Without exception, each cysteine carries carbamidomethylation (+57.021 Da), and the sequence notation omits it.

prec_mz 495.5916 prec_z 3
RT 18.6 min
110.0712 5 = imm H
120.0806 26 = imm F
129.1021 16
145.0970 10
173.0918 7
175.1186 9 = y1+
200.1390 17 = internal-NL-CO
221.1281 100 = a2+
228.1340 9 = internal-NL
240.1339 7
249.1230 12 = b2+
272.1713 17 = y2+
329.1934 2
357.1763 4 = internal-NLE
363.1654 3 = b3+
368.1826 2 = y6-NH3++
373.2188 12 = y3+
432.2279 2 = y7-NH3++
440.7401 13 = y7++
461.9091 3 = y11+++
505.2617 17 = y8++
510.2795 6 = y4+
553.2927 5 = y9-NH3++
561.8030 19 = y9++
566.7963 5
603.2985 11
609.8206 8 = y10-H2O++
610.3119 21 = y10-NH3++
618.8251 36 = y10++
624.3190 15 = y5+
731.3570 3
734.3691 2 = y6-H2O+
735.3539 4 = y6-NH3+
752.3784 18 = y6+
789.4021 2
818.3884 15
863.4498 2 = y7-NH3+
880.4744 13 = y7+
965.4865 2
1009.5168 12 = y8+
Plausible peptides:
1. TFNLEKQNHTPR (confident, 99%)
Modified residues: none
Theoretical neutral mass: 1483.7532 Da
Precursor mass error: -0.1 ppm
Explained intensity: 84%
From protein: Non-POU domain-containing octamer-binding protein (NONO, Q15233)
Species: Homo sapiens
Precursor neutral mass: 1483.753 Da
Residues whose order the peaks leave open: none

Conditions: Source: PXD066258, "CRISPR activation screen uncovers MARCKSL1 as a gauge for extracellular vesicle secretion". Material from Homo sapiens was analysed. The digestion used trypsin. Fragmentation method: HCD.